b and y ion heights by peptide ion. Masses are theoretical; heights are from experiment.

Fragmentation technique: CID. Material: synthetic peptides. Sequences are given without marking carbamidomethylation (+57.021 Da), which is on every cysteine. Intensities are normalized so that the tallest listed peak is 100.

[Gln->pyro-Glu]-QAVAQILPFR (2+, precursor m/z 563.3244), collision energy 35
282.145 | 3.0 "b3"
353.182 | 8.0 "b4"
387.237 | 1.0 "y6++"
419.240 | 100.0 "y3"
422.756 | 3.0 "y7++"
472.290 | 3.0 "y8++"
481.241 | 22.0 "b5"
532.324 | 53.0 "y4"
594.325 | 60.0 "b6"
645.408 | 23.0 "y5"
707.409 | 77.0 "b7"
773.467 | 5.0 "y6"
844.504 | 1.0 "y7"
951.530 | 1.0 "b9"

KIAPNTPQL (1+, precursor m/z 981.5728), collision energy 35
313.223 | 10.0 "b3"
357.213 | 40.0 "y3"
410.276 | 1.0 "b4"
458.261 | 11.0 "y4"
524.319 | 4.0 "b5"
572.304 | 4.0 "y5"
625.367 | 55.0 "b6"
669.357 | 100.0 "y6"
722.420 | 16.0 "b7"
740.394 | 80.0 "y7"
850.478 | 21.0 "b8"
853.478 | 6.0 "y8"

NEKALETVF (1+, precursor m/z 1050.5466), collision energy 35
443.225 | 4.0 "b4"
556.309 | 10.0 "b5"
608.329 | 2.0 "y5"
685.352 | 24.0 "b6"
786.399 | 14.0 "b7"
807.461 | 9.0 "y7"
885.468 | 100.0 "b8"

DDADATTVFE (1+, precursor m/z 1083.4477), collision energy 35
417.125 | 1.4 "b4"
488.162 | 4.2 "b5"
495.245 | 2.8 "y4"
589.210 | 5.6 "b6"
596.293 | 4.2 "y5"
667.330 | 1.4 "y6"
690.258 | 8.3 "b7"
782.357 | 1.4 "y7"
789.326 | 100.0 "b8"
853.394 | 1.4 "y8"
936.395 | 47.2 "b9"
968.421 | 1.4 "y9"

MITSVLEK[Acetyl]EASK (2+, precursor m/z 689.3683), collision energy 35
234.145 | 8.0 "y2"
245.132 | 7.0 "b2"
305.182 | 8.0 "y3"
346.180 | 8.0 "b3"
433.212 | 2.0 "b4"
434.225 | 17.0 "y4"
473.266 | 1.0 "y8++"
532.280 | 18.0 "b5"
567.306 | 17.0 "y10++"
572.800 | 3.0 "b10++"
604.330 | 24.0 "y5"
623.848 | 2.0 "y11++"
645.364 | 13.0 "b6"
733.373 | 43.0 "y6"
774.407 | 7.0 "b7"
846.457 | 100.0 "y7"
944.512 | 10.0 "b8"
945.525 | 15.0 "y8"
1032.557 | 19.0 "y9"
1073.555 | 11.0 "b9"
1133.605 | 50.0 "y10"
1144.592 | 24.0 "b10"
1231.624 | 14.0 "b11"
1246.689 | 1.0 "y11"

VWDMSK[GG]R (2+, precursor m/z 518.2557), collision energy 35
175.119 | 2.0 "y1"
286.155 | 31.0 "b2"
401.182 | 20.0 "b3"
417.257 | 6.0 "y2"
468.721 | 27.0 "y6++"
504.289 | 17.0 "y3"
532.222 | 1.0 "b4"
619.254 | 2.0 "b5"
635.329 | 18.0 "y4"
750.356 | 100.0 "y5"
861.392 | 2.0 "b6"
936.436 | 3.0 "y6"

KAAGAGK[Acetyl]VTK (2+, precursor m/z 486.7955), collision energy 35
147.113 | 3.0 "y1"
200.139 | 6.0 "b2"
248.160 | 9.0 "y2"
271.176 | 5.0 "b3"
313.685 | 1.0 "b7++"
328.198 | 3.0 "b4"
347.229 | 4.0 "y3"
351.711 | 2.0 "y7++"
387.229 | 3.0 "y8++"
399.235 | 6.0 "b5"
413.743 | 8.0 "b9++"
422.748 | 6.0 "y9++"
517.334 | 2.0 "y4"
574.356 | 16.0 "y5"
626.362 | 6.0 "b7"
645.393 | 12.0 "y6"
702.414 | 27.0 "y7"
725.430 | 15.0 "b8"
773.452 | 75.0 "y8"
826.478 | 15.0 "b9"
844.489 | 100.0 "y9"

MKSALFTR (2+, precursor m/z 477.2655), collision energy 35
175.119 | 1.0 "y1"
260.143 | 20.0 "b2"
276.167 | 2.0 "y2"
347.175 | 4.0 "b3"
411.745 | 8.0 "y7++"
418.212 | 3.0 "b4"
423.235 | 8.0 "y3"
531.296 | 4.0 "b5"
536.319 | 7.0 "y4"
607.356 | 14.0 "y5"
678.364 | 2.0 "b6"
694.388 | 100.0 "y6"
822.483 | 5.0 "y7"

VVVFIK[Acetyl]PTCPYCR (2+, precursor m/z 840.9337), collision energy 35
298.213 | 1.0 "b3"
413.265 | 1.0 "b7++"
445.281 | 5.0 "b4"
477.202 | 2.0 "y7++"
558.365 | 9.0 "b5"
562.255 | 2.0 "y8++"
595.266 | 18.0 "y4"
618.797 | 4.0 "y9++"
692.331 | 17.0 "y10++"
728.471 | 56.0 "b6"
741.865 | 12.0 "y11++"
753.878 | 2.0 "b12++"
755.296 | 9.0 "y5"
791.399 | 1.0 "y12++"
825.523 | 3.0 "b7"
856.344 | 4.0 "y6"
926.571 | 4.0 "b8"
953.397 | 100.0 "y7"
1086.602 | 13.0 "b9"
1123.502 | 34.0 "y8"
1236.586 | 6.0 "y9"
1346.718 | 2.0 "b11"
1383.655 | 4.0 "y10"
1482.723 | 1.0 "y11"
1506.748 | 2.0 "b12"

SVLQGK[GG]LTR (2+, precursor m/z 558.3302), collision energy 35
175.119 | 4.0 "y1"
187.108 | 7.0 "b2"
276.167 | 12.0 "y2"
300.192 | 9.0 "b3"
389.251 | 11.0 "y3"
408.738 | 7.0 "y6++"
428.250 | 5.0 "b4"
465.280 | 100.0 "y7++"
485.272 | 2.0 "b5"
514.814 | 3.0 "y8++"
631.389 | 6.0 "y4"
688.410 | 43.0 "y5"
727.410 | 7.0 "b6"
816.469 | 23.0 "y6"
840.494 | 8.0 "b7"
929.553 | 12.0 "y7"
941.541 | 7.0 "b8"

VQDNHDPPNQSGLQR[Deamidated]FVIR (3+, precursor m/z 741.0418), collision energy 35
228.134 | 2.0 "b2"
288.203 | 29.0 "y2"
343.161 | 2.0 "b3"
346.216 | 2.0 "y5++"
387.271 | 26.0 "y3"
410.245 | 7.0 "y6++"
452.201 | 2.0 "b8++"
466.787 | 8.0 "y7++"
495.298 | 7.0 "y8++"
509.223 | 9.0 "b9++"
534.340 | 52.0 "y4"
538.814 | 15.0 "y9++"
573.252 | 37.0 "b10++"
594.263 | 17.0 "b5"
602.844 | 10.0 "y10++"
616.768 | 23.0 "b11++"
645.279 | 13.0 "b12++"
659.865 | 1.0 "y11++"
691.425 | 43.0 "y5"
701.821 | 58.0 "b13++"
708.391 | 8.0 "y12++"
709.290 | 75.0 "b6"
756.918 | 100.0 "y13++"
765.850 | 21.0 "b14++"
806.343 | 7.0 "b7"
814.431 | 6.0 "y14++"
819.484 | 64.0 "y6"
844.393 | 35.0 "b15++"
882.961 | 2.0 "y15++"
903.396 | 3.0 "b8"
917.927 | 31.0 "b16++"
932.568 | 15.0 "y7"
939.982 | 6.0 "y16++"
967.461 | 63.0 "b17++"
989.589 | 59.0 "y8"
997.496 | 33.0 "y17++"
1017.438 | 19.0 "b9"
1024.003 | 58.0 "b18++"
1061.525 | 2.0 "y18++"
1076.621 | 34.0 "y9"
1145.497 | 14.0 "b10"
1204.680 | 3.0 "y10"
1232.529 | 6.0 "b11"
1289.551 | 3.0 "b12"
1318.723 | 1.0 "y11"
1402.635 | 6.0 "b13"
1530.693 | 1.0 "b14"

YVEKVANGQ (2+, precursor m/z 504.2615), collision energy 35
147.076 | 3.0 "y1"
204.098 | 10.0 "y2"
263.139 | 41.0 "b2"
318.141 | 14.0 "y3"
373.196 | 3.0 "y7++"
389.178 | 6.0 "y4"
392.182 | 11.0 "b3"
402.716 | 12.0 "b7++"
422.730 | 23.0 "y8++"
431.227 | 4.0 "b8++"
488.246 | 11.0 "y5"
520.277 | 5.0 "b4"
616.341 | 15.0 "y6"
619.345 | 13.0 "b5"
690.382 | 31.0 "b6"
745.384 | 100.0 "y7"
804.425 | 15.0 "b7"
844.452 | 4.0 "y8"
861.446 | 8.0 "b8"

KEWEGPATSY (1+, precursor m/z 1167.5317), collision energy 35
370.161 | 7.3 "y3"
444.224 | 9.1 "b3"
538.251 | 43.6 "y5"
573.267 | 65.5 "b4"
595.272 | 100.0 "y6"
630.288 | 40.0 "b5"
724.315 | 23.6 "y7"
727.341 | 9.1 "b6"
798.378 | 40.0 "b7"
899.426 | 76.4 "b8"
910.394 | 36.4 "y8"
986.458 | 56.3 "b9"
1039.437 | 7.3 "y9"

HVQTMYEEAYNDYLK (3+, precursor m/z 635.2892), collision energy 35
233.624 | 1.0 "b4++"
260.197 | 7.0 "y2"
269.647 | 1.0 "y4++"
299.144 | 2.0 "b5++"
326.669 | 3.0 "y5++"
365.193 | 3.0 "b3"
380.676 | 7.0 "b6++"
408.200 | 7.0 "y6++"
423.260 | 10.0 "y3"
443.719 | 8.0 "y7++"
445.197 | 20.0 "b7++"
466.241 | 6.0 "b4"
508.240 | 11.0 "y8++"
509.719 | 65.0 "b8++"
538.287 | 17.0 "y4"
545.237 | 89.0 "b9++"
572.761 | 12.0 "y9++"
597.281 | 44.0 "b5"
626.769 | 75.0 "b10++"
652.330 | 41.0 "y5"
654.293 | 14.0 "y10++"
683.790 | 5.0 "b11++"
719.813 | 3.0 "y11++"
741.304 | 10.0 "b12++"
760.345 | 31.0 "b6"
770.337 | 3.0 "y12++"
815.393 | 100.0 "y6"
822.835 | 23.0 "b13++"
834.367 | 3.0 "y13++"
879.377 | 69.0 "b14++"
883.901 | 2.0 "y14++"
886.430 | 36.0 "y7"
889.387 | 24.0 "b7"
1015.473 | 16.0 "y8"
1018.430 | 15.0 "b8"
1089.467 | 15.0 "b9"
1144.516 | 4.0 "y9"
1307.579 | 1.0 "y10"